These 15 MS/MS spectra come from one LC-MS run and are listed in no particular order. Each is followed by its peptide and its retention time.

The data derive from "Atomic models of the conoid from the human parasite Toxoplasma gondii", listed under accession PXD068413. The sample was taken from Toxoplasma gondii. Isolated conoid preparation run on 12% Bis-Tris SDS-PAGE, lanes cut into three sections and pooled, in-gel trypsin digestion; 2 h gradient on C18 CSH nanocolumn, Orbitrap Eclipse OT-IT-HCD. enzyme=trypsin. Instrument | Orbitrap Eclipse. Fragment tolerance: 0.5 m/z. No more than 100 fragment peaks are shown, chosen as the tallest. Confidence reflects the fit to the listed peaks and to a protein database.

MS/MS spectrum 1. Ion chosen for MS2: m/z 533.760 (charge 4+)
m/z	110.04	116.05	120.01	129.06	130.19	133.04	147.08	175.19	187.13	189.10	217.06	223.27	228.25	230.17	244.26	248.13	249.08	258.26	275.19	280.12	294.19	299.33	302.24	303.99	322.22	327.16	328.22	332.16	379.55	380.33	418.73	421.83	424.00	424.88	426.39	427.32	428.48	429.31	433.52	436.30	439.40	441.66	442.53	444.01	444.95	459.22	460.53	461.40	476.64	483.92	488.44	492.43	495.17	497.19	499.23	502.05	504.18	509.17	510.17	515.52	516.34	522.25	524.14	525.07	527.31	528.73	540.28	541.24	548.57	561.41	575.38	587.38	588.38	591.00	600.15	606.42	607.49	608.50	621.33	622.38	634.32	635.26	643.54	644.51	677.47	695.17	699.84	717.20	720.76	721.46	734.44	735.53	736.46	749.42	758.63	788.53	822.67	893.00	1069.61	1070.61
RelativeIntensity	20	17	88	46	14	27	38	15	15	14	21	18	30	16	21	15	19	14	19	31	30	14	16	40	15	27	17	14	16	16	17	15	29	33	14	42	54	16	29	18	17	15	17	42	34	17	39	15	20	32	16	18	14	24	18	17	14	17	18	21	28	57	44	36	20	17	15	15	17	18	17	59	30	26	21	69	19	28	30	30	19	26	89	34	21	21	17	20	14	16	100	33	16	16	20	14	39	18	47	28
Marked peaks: 120.01 immonium F, 147.08 y1, 258.26 y2-NH3, 275.19 y2, 294.19 b5²⁺, 303.99 y5²⁺, 427.32 b4, 587.38 b5, 588.38 b5 iso1, 600.15 y10²⁺, 606.42 y5, 607.49 y5 iso1, 643.54 y11²⁺, 734.44 b6, 822.67 y7, 1069.61 y9, 1070.61 y9 iso1
Best candidate: KAQVC[Carbamidomethyl]FLSESC[Carbamidomethyl]SEPAYKK (confidence 99%)
Recorded at 33.7 min

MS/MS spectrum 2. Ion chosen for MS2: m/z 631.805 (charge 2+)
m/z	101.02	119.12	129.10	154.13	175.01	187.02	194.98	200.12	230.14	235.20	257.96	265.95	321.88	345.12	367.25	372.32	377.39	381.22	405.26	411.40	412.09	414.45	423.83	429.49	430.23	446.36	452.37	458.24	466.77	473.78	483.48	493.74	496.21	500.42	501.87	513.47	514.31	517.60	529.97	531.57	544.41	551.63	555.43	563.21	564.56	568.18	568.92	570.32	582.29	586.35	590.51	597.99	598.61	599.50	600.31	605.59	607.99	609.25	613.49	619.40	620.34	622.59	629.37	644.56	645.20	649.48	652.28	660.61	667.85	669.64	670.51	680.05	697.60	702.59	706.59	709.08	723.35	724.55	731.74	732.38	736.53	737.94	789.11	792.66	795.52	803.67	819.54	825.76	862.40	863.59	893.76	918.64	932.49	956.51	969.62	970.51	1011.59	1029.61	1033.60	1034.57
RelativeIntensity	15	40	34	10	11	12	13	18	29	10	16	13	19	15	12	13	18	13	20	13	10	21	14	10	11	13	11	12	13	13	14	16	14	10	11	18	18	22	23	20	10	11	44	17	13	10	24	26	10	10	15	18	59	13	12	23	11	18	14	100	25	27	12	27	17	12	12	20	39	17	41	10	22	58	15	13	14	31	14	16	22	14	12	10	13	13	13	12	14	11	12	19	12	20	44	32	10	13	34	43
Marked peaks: 175.01 y1, 230.14 b2, 345.12 b3, 619.40 y5, 620.34 y5 iso1, 723.35 b7-H2O, 732.38 y6, 918.64 y8, 1033.60 y9
Best candidate: TQDGELPTVM[Oxidation]R (confidence 90%)
Recorded at 28.4 min

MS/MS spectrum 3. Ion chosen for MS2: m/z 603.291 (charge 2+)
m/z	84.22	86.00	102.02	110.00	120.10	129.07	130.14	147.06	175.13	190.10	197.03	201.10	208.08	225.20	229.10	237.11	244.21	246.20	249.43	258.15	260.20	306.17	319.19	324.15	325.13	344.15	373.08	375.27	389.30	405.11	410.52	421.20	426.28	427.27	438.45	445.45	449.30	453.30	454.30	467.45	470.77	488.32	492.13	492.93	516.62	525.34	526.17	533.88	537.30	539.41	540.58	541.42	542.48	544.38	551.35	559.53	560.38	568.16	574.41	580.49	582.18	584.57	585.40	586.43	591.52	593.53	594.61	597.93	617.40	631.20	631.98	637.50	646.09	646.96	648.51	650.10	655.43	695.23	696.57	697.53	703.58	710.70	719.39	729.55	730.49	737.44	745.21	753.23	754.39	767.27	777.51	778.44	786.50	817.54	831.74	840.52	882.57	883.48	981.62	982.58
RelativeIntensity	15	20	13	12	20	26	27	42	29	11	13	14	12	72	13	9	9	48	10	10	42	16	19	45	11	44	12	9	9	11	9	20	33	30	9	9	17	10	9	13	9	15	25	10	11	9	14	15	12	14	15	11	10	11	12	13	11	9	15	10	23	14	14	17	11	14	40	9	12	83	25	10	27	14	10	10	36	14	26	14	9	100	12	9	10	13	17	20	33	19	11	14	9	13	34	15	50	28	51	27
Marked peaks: 110.00 immonium H, 175.13 y1, 225.20 b2, 306.17 b3-H2O, 324.15 b3, 421.20 y3, 551.35 b5, 594.61 p-H2O²⁺, 655.43 y5, 754.39 y6, 882.57 y7, 883.48 y7 iso1, 981.62 y8, 982.58 y8 iso1
Best candidate: SHVQVAYMDR (confidence 99%)
Recorded at 19.2 min

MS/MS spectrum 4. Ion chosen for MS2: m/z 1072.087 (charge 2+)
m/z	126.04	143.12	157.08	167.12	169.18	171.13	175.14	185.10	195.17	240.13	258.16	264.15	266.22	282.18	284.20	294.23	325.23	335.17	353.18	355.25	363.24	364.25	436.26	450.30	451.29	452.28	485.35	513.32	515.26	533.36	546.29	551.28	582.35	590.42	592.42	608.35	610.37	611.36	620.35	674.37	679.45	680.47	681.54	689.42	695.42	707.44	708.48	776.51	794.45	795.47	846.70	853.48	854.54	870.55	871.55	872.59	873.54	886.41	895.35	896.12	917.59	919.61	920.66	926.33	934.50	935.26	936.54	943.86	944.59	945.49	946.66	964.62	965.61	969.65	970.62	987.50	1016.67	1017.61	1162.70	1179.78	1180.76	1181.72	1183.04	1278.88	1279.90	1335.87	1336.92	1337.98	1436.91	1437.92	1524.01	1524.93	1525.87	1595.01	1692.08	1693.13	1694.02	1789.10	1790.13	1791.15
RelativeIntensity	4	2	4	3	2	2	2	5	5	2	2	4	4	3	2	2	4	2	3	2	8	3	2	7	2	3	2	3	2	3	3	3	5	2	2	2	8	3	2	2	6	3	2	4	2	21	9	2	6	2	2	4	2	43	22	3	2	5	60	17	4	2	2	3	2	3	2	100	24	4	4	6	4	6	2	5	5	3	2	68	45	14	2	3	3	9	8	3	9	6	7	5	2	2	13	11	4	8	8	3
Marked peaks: 171.13 b2, 175.14 y1, 258.16 b3, 355.25 b4, 452.28 b5, 546.29 y4, 590.42 y10²⁺, 592.42 a7, 620.35 b7, 674.37 y5, 679.45 a8, 689.42 b8-H2O, 707.44 b8, 708.48 b8 iso1, 846.70 y16²⁺, 853.48 y7-NH3, 854.54 y7-NH3 iso1, 870.55 y7, 871.55 y7 iso1, 895.35 y17²⁺, 943.86 y18²⁺, 964.62 b11, 965.61 b11 iso1, 969.65 y8, 970.62 y8 iso1, 1162.70 y10-NH3, 1179.78 y10, 1180.76 y10 iso1, 1278.88 y11, 1335.87 y12, 1336.92 y12 iso1, 1436.91 y13, 1437.92 y13 iso1, 1524.01 y14, 1524.93 y14 iso1, 1595.01 y15, 1692.08 y16, 1693.13 y16 iso1, 1789.10 y17, 1790.13 y17 iso1
Best candidate: AVSPPPASTGVPLVPVQGQWR (confidence 99%)
Recorded at 76.5 min

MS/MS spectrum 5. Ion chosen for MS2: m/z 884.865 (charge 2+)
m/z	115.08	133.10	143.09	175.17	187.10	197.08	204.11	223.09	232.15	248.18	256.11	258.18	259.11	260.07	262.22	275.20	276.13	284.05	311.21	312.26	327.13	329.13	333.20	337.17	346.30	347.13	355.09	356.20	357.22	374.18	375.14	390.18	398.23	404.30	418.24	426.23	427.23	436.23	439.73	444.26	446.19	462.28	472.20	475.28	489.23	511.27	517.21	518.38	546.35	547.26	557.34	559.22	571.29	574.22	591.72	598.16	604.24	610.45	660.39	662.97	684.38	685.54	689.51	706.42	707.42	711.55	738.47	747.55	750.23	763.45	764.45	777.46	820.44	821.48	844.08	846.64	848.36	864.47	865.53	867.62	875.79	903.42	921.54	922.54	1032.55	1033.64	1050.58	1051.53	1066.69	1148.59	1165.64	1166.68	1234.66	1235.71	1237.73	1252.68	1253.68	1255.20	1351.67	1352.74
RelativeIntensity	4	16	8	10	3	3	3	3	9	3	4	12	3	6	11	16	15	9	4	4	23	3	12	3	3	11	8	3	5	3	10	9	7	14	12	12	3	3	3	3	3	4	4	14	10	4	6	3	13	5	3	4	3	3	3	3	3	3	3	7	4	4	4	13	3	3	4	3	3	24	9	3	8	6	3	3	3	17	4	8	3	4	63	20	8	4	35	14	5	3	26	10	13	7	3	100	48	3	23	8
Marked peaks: 115.08 a2, 143.09 b2, 175.17 y1, 258.18 b3, 262.22 y2, 333.20 y3, 390.18 a4, 404.30 y4, 418.24 b4, 475.28 y5, 489.23 a5, 517.21 b5, 518.38 b5 iso1, 546.35 y6, 547.26 y6 iso1, 604.24 b6, 706.42 y7, 707.42 y7 iso1, 763.45 y8, 764.45 y8 iso1, 820.44 a8, 848.36 b8, 864.47 y9, 865.53 y9 iso1, 903.42 y10-H2O, 921.54 y10, 922.54 y10 iso1, 1032.55 y11-H2O, 1033.64 y11-H2O iso1, 1050.58 y11, 1051.53 y11 iso1, 1148.59 y12-NH3, 1165.64 y12, 1166.68 y12 iso1, 1234.66 y13-H2O, 1235.71 y13-H2O iso1, 1252.68 y13, 1253.68 y13 iso1, 1351.67 y14, 1352.74 y14 iso1
Best candidate: AADC[Carbamidomethyl]VSDEGTGC[Carbamidomethyl]AAAASR (confidence 99%)
Recorded at 19.9 min

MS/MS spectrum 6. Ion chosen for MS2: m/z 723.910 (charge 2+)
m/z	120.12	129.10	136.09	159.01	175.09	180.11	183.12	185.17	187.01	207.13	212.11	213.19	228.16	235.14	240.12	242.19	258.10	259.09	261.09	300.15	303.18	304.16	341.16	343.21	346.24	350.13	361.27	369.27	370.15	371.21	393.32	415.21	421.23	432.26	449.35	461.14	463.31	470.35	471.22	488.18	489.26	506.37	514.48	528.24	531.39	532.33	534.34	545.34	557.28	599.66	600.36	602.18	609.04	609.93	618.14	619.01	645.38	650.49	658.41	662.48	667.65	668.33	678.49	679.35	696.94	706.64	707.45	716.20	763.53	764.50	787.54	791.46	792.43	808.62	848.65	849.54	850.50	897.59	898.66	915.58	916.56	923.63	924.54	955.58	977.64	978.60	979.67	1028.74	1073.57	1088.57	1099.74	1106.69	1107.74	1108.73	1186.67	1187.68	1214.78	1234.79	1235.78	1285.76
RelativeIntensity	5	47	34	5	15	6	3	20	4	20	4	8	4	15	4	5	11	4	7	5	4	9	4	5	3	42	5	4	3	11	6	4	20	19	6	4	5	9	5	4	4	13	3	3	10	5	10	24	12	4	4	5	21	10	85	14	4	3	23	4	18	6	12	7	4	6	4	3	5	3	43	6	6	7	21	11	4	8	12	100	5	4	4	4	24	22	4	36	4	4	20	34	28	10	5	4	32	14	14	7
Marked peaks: 120.12 immonium F, 175.09 y1, 185.17 a2, 213.19 b2, 343.21 y2-H2O, 361.27 y2, 470.35 b4, 514.48 y4-NH3, 531.39 y4, 609.04 y10-H2O²⁺, 618.14 y10²⁺, 667.65 y11²⁺, 678.49 y5, 679.35 y5 iso1, 848.65 y7, 849.54 y7 iso1, 898.66 b8-H2O, 955.58 b9-H2O, 977.64 y8, 1088.57 y9-H2O, 1106.69 y9, 1107.74 y9 iso1, 1234.79 y10, 1235.78 y10 iso1
Best candidate: IVKEEGLFGLWR (confidence 99%)
Recorded at 74.7 min

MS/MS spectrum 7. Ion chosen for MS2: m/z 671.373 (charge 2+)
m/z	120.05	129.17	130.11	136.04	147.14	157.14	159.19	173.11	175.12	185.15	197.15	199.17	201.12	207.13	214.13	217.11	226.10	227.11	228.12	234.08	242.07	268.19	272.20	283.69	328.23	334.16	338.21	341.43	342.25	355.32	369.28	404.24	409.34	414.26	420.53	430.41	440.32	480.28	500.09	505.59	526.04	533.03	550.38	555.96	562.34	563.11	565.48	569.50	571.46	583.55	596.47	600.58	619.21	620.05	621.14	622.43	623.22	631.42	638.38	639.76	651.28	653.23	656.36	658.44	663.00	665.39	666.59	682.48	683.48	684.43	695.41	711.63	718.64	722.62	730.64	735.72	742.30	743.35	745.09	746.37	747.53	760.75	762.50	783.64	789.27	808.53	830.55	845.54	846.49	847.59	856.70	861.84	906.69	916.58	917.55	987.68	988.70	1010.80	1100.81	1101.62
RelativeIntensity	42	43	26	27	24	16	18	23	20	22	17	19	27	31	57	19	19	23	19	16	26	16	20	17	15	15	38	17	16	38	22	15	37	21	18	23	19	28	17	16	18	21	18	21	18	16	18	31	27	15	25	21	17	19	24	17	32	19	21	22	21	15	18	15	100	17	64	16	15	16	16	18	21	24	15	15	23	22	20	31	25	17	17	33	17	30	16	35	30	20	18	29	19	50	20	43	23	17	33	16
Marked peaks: 129.17 y1-H2O, 147.14 y1, 214.13 a2, 242.07 b2, 338.21 b3-NH3, 355.32 b3, 404.24 y4, 409.34 b4-NH3, 480.28 b5-NH3, 596.47 b6, 631.42 y6, 711.63 b7, 746.37 y7, 845.54 y8, 916.58 y9, 917.55 y9 iso1, 987.68 y10, 988.70 y10 iso1, 1100.81 y11, 1101.62 y11 iso1
Best candidate: QLLAAVDNIADAK (confidence 99%)
Recorded at 64.0 min

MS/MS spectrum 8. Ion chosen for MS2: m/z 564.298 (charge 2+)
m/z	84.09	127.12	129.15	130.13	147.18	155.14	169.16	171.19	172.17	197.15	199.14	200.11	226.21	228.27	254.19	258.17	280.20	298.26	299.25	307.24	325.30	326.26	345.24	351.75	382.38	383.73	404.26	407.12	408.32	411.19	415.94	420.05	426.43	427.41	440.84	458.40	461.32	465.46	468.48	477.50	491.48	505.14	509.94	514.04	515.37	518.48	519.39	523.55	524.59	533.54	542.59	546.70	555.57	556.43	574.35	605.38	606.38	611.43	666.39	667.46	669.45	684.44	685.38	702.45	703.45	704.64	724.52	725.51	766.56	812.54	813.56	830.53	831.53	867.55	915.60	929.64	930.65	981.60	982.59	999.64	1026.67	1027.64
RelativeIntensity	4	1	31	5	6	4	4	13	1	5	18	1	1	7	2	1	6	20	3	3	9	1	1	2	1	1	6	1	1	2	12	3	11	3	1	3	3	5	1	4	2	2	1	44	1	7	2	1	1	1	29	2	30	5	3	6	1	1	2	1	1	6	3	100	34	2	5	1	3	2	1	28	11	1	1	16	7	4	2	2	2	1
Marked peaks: 129.15 y1-H2O, 147.18 y1, 171.19 a2, 199.14 b2, 280.20 b3-H2O, 298.26 b3, 307.24 y2, 325.30 b7-H2O²⁺, 351.75 y7²⁺, 404.26 y3, 415.94 y8²⁺, 426.43 b4, 427.41 b4 iso1, 461.32 y4, 465.46 y9²⁺, 514.04 y10²⁺, 518.48 y5, 519.39 y5 iso1, 555.57 p-H2O²⁺, 605.38 y6, 606.38 y6 iso1, 684.44 y7-H2O, 702.45 y7, 703.45 y7 iso1, 724.52 b8, 725.51 b8 iso1, 812.54 y8-H2O, 830.53 y8, 831.53 y8 iso1, 929.64 y9, 930.65 y9 iso1, 981.60 b10, 982.59 b10 iso1
Best candidate: TPVKPSGGPC[Carbamidomethyl]K (confidence 99%)
Recorded at 11.9 min

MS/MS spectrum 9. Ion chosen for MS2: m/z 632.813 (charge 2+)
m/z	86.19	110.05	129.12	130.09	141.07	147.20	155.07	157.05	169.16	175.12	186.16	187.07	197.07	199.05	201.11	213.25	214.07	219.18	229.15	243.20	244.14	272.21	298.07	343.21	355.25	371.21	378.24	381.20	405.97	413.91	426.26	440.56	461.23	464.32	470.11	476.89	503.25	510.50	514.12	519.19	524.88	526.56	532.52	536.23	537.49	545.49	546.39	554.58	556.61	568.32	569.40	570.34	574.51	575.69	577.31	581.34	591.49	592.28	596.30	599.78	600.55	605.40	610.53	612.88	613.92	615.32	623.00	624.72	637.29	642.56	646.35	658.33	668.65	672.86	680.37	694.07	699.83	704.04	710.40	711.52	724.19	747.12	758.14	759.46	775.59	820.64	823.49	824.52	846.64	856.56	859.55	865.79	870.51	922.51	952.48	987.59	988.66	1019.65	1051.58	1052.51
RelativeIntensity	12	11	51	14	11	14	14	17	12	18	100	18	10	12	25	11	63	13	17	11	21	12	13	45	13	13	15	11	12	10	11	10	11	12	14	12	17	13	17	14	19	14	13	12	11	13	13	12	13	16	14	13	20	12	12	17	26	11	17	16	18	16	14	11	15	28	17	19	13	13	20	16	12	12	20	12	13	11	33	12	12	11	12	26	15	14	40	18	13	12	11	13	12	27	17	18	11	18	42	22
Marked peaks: 86.19 immonium L/I, 129.12 y1-H2O, 147.20 y1, 186.16 a2, 197.07 b2-NH3, 214.07 b2, 343.21 b3, 378.24 y4, 596.30 y6, 710.40 y7, 711.52 y7 iso1, 823.49 y8, 824.52 y8 iso1, 922.51 y9, 1051.58 y10, 1052.51 y10 iso1
Best candidate: NVEVLNAM[Oxidation]SGSK (confidence 99%)
Recorded at 21.9 min

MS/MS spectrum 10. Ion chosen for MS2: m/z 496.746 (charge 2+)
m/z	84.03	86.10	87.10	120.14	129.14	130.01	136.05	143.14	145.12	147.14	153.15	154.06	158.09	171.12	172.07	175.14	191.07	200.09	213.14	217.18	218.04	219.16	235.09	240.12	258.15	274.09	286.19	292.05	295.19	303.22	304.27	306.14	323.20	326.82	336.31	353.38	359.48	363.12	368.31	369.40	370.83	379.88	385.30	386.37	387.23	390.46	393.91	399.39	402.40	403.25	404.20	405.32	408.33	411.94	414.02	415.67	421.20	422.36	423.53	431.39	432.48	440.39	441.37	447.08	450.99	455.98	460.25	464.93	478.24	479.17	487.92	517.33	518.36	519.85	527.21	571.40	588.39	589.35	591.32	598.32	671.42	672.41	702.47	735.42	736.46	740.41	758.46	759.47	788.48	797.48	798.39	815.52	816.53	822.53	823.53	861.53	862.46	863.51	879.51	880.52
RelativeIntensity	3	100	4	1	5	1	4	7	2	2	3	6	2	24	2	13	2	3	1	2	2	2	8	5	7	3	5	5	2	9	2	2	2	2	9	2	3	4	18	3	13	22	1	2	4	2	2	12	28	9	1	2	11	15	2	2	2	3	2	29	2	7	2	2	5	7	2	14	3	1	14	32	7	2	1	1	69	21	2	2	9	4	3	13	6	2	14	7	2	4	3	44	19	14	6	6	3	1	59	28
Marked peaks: 143.14 a2, 153.15 b2-H2O, 171.12 b2, 175.14 y1, 240.12 b3-H2O, 258.15 b3, 303.22 y2, 368.31 y6²⁺, 387.23 b4-H2O, 402.40 y3, 403.25 y3 iso1, 405.32 b4, 411.94 y7²⁺, 431.39 y8-H2O²⁺, 440.39 y8²⁺, 487.92 p-H2O²⁺, 517.33 y4, 518.36 y4 iso1, 588.39 y5, 589.35 y5 iso1, 591.32 b6, 735.42 y6, 736.46 y6 iso1, 822.53 y7, 823.53 y7 iso1, 861.53 y8-H2O, 879.51 y8, 880.52 y8 iso1
Best candidate: IGSM[Oxidation]ADVQR (confidence 99%)
Recorded at 13.4 min

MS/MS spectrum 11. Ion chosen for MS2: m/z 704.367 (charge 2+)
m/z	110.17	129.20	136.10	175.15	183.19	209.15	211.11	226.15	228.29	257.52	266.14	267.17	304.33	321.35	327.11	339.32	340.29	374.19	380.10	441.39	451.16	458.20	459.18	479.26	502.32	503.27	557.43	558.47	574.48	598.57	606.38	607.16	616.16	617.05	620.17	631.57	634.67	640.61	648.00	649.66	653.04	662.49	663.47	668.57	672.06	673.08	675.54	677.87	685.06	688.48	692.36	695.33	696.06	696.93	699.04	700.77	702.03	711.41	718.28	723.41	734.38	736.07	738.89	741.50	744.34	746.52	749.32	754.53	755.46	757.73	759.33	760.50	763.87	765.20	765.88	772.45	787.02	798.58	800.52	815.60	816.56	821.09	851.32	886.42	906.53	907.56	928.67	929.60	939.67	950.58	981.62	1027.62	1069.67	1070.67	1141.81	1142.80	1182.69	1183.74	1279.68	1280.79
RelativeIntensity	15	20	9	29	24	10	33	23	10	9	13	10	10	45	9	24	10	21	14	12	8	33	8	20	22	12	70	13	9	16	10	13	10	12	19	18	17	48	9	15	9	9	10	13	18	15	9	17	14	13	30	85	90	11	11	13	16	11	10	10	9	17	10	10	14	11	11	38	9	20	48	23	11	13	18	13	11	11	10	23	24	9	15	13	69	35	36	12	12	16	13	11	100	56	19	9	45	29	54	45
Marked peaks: 136.10 immonium Y, 175.15 y1, 209.15 b2-NH3, 226.15 b2, 304.33 y2, 321.35 b3-H2O, 339.32 b3, 458.20 y4, 459.18 y4 iso1, 502.32 b4, 557.43 y5, 558.47 y5 iso1, 640.61 y11²⁺, 695.33 p-H2O²⁺, 759.33 y7, 760.50 y7 iso1, 851.32 b7, 906.53 y8, 907.56 y8 iso1, 950.58 b8, 1069.67 y9, 1070.67 y9 iso1, 1182.69 y10, 1183.74 y10 iso1, 1279.68 y11, 1280.79 y11 iso1
Best candidate: KPIYFSDVPGER (confidence 99%)
Recorded at 40.8 min

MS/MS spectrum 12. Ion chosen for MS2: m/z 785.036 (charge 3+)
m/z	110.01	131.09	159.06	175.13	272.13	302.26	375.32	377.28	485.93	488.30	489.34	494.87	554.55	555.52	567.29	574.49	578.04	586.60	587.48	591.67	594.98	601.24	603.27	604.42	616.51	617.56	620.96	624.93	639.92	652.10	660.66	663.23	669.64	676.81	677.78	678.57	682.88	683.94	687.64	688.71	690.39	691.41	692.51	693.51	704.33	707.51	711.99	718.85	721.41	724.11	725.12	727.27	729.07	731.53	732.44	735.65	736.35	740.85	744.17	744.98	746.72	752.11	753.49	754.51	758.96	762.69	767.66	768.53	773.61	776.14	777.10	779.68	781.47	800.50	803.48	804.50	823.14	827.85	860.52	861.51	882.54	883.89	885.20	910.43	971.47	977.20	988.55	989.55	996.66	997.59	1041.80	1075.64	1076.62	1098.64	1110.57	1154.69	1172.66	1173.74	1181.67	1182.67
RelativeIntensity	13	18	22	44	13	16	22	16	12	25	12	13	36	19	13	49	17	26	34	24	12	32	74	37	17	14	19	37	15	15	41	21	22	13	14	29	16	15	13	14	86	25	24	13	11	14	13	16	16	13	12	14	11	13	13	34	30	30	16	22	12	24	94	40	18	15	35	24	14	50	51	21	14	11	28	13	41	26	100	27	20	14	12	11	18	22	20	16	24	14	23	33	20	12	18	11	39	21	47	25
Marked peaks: 110.01 immonium H, 175.13 y1, 302.26 y5²⁺, 377.28 y3, 488.30 y4-H2O, 494.87 y9²⁺, 603.27 y5, 604.42 y5 iso1, 639.92 b12²⁺, 690.39 y6, 691.41 y6 iso1, 776.14 b15²⁺, 803.48 y7, 804.50 y7 iso1, 860.52 y8, 861.51 y8 iso1, 977.20 y18²⁺, 988.55 y9, 1041.80 y19²⁺, 1075.64 y10, 1076.62 y10 iso1, 1110.57 b10, 1172.66 y11, 1173.74 y11 iso1, 1181.67 b11, 1182.67 b11 iso1
Best candidate: SAIEGEHKEEAPSQGLSPESDR (confidence 99%)
Recorded at 21.8 min

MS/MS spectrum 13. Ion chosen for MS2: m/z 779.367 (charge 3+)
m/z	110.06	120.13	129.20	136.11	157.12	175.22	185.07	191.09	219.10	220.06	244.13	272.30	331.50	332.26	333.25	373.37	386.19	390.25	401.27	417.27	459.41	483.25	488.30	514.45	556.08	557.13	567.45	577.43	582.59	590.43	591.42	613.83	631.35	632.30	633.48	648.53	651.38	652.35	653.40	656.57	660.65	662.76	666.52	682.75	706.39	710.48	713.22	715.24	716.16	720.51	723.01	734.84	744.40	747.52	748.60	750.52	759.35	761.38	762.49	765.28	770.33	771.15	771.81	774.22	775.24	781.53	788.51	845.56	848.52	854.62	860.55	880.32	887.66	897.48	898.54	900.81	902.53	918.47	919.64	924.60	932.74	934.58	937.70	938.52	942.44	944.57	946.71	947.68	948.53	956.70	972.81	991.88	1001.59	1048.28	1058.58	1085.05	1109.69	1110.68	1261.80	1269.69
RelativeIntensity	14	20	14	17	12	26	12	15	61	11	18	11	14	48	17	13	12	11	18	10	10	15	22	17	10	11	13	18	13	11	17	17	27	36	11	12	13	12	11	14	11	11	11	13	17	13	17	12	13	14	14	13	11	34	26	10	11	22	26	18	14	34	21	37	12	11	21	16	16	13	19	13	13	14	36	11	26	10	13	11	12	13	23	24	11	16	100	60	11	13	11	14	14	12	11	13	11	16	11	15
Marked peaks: 110.06 immonium H, 120.13 immonium F, 136.11 immonium Y, 175.22 y1, 219.10 b2, 332.26 b3, 401.27 y3, 488.30 y4, 514.45 a5, 651.38 y5, 788.51 y6, 854.62 y16²⁺, 946.71 y18²⁺
Best candidate: AFLLPSSTNGSGEESAHYSPER (confidence 99%)
Recorded at 51.8 min

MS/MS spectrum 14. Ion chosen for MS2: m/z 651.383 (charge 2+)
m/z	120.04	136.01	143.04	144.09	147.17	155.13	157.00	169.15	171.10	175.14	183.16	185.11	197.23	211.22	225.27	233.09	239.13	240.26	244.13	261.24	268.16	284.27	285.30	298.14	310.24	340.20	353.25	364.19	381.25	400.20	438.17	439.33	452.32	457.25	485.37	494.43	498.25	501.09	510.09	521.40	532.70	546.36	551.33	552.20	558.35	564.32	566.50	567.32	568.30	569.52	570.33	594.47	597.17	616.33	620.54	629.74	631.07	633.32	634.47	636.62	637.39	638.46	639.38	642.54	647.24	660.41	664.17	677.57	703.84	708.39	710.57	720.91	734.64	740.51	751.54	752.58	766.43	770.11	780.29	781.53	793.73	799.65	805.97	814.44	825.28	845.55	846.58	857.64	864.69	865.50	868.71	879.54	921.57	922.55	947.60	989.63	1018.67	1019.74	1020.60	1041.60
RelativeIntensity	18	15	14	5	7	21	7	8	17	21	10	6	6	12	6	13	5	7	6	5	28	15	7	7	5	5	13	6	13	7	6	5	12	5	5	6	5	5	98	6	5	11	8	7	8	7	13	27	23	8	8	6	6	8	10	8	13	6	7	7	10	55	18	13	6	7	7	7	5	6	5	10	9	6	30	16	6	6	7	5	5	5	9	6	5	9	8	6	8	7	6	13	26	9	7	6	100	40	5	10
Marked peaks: 136.01 immonium Y, 171.10 b2, 175.14 y1, 284.27 b3, 353.25 a4, 381.25 b4, 452.32 y9-H2O²⁺, 510.09 y10²⁺, 551.33 b6, 566.50 y11²⁺, 567.32 y5, 638.46 y6, 639.38 y6 iso1, 642.54 p-H2O²⁺, 751.54 y7, 752.58 y7 iso1, 845.55 b10-H2O, 921.57 y9, 922.55 y9 iso1, 1018.67 y10, 1019.74 y10 iso1
Best candidate: GLLPGLLAGAYTR (confidence 99%)
Recorded at 83.2 min

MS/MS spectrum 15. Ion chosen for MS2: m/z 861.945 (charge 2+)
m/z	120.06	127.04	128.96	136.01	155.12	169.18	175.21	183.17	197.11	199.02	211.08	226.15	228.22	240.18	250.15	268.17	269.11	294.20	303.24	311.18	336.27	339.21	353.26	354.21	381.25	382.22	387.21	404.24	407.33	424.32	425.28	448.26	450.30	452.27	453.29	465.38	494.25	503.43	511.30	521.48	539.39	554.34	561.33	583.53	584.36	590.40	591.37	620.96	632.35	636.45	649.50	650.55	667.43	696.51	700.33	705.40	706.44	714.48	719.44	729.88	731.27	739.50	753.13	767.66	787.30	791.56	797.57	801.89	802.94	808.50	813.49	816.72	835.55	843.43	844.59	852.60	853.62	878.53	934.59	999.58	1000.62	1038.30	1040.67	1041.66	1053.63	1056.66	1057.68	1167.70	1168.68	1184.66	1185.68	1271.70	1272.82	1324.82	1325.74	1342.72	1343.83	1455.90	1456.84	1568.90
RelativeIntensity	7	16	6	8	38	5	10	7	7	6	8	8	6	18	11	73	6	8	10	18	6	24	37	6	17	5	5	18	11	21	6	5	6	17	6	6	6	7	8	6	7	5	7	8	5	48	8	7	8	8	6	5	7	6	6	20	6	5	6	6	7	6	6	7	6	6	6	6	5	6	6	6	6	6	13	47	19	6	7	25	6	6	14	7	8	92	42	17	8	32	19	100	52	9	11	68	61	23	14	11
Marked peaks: 120.06 immonium F, 127.04 a2, 155.12 b2, 175.21 y1, 240.18 a3, 250.15 b3-H2O, 268.17 b3, 303.24 y2, 353.26 a4, 381.25 b4, 382.22 b4 iso1, 387.21 y3-NH3, 404.24 y3, 424.32 a5, 452.27 b5, 453.29 b5 iso1, 503.43 y4, 511.30 a6, 521.48 b6-H2O, 539.39 b6, 590.40 y5, 591.37 y5 iso1, 636.45 y11²⁺, 649.50 b7-H2O, 667.43 b7, 696.51 a8, 705.40 y6, 835.55 y7-NH3, 852.60 y7, 853.62 y7 iso1, 999.58 y8, 1056.66 y9, 1057.68 y9 iso1, 1167.70 y10-NH3, 1168.68 y10-NH3 iso1, 1184.66 y10, 1185.68 y10 iso1, 1271.70 y11, 1272.82 y11 iso1, 1325.74 y12-NH3, 1342.72 y12, 1343.83 y12 iso1, 1455.90 y13, 1456.84 y13 iso1, 1568.90 y14
Best candidate: GPLLASQGFFDSVTQR (confidence 99%)
Recorded at 80.6 min